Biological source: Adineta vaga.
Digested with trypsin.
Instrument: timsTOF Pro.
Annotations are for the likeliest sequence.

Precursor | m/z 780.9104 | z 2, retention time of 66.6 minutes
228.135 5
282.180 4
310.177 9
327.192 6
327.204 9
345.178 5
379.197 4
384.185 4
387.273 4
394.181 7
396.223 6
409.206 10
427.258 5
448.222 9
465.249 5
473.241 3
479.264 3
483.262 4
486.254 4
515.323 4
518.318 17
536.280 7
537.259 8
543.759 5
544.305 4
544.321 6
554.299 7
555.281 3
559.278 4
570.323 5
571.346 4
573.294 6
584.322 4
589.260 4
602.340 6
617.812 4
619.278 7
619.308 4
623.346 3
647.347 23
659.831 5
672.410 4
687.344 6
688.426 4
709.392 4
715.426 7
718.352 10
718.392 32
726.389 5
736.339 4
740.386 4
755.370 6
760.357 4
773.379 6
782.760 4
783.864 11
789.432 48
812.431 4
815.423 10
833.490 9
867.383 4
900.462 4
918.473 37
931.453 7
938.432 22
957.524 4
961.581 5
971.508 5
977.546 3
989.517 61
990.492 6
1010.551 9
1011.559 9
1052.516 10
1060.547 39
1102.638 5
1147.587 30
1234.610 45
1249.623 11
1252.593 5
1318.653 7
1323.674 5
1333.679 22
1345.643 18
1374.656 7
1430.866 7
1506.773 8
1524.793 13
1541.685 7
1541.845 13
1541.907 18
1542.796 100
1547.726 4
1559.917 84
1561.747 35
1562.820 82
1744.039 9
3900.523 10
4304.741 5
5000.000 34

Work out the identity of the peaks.
y(3) 387.273 | y(4) 518.318 | y(5) 647.347 | y(6) 718.392 | y(7) 789.432 | y(8) 918.473 | y(9) 989.517 | y(10) 1060.547 | y(11) 1147.587 | y(12) 1234.610 | y(12)++ 617.812 | y(13) 1333.679 | b(2) 228.135 | b(3) 327.204 | y(8)-H2O 900.462 | y(9)-H2O 971.508 | y(9)-H2O++ 486.254 | b(3)-NH3 310.177 | b(4)-H2O 396.223 | b(5)-H2O 483.262 | b(6)-H2O 554.299 | b(6)-NH3 555.281 | b(8)-NH3 755.370 | int. VSSA 345.178 | int. EMVL 473.241

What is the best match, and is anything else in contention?
QVVSSAAEAAEMVLR (99%)
Likely also present: VMYLLGYVSNENR/2 at m/z 779.40, with b(3) 394.181 | y(5) 619.278 | y(6) 718.352 | y(8) 938.432